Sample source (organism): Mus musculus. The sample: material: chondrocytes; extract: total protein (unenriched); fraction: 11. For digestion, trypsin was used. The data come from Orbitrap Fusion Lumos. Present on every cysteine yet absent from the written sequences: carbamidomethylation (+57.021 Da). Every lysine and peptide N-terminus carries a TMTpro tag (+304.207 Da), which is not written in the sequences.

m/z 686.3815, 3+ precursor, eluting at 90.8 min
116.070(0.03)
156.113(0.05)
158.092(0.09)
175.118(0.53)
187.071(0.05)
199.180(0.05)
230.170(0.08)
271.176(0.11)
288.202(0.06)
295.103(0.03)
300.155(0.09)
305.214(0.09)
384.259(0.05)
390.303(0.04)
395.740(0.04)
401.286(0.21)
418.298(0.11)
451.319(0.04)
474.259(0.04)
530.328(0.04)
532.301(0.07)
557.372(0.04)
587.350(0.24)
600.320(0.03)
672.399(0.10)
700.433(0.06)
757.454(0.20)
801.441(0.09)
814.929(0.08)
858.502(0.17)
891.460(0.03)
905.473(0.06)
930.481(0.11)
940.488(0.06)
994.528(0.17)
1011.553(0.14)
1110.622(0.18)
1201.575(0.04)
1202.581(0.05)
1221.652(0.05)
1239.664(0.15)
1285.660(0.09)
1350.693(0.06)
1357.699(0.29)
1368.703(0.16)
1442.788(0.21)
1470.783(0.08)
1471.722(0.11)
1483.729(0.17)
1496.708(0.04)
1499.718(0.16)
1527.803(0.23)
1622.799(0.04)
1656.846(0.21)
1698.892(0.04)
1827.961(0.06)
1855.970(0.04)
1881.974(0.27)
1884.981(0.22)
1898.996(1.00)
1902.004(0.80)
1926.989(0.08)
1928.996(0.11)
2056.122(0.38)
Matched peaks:
ion	m/z
y_1	175.118
y_2	288.202
y_3	401.286
y_4	530.328
y_5	587.350
y_6	700.433
y_7	757.454
y_8	858.502
y_9	1011.553
y_10	1110.622
y_11	1239.664
y_12	1368.703
y_13	1483.729
b_1	418.298
b_5^2	474.259
b_7^2	600.320
b_9	1357.699
b_10	1470.783
b_11	1527.803
b_12	1656.846
y_1-NH3	158.092
y_2-NH3	271.176
y_3-NH3	384.259
y_9-NH3	994.528
y_11-H2O	1221.652
y_12-H2O	1350.693
y_14-NH3	1622.799
b_2-NH3	557.372
b_3-NH3	672.399
b_4-NH3	801.441
b_5-NH3	930.481
a_1	390.303
a_10	1442.788
internal-GE	187.071
internal-LGE	300.155
tag ion	305.214
Proposed sequence: LRDEEVH(+15.99)TGLGELLR
Chance of being right: 0.90
Elemental formula: C82[13C]7H150N24[15N]2O29 | Mass error: -0.5 ppm | Share of listed intensity explained: 53% | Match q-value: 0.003 | Species: Mus musculus | Precursor neutral mass: 2056.123 Da | Residues whose order the peaks leave open: none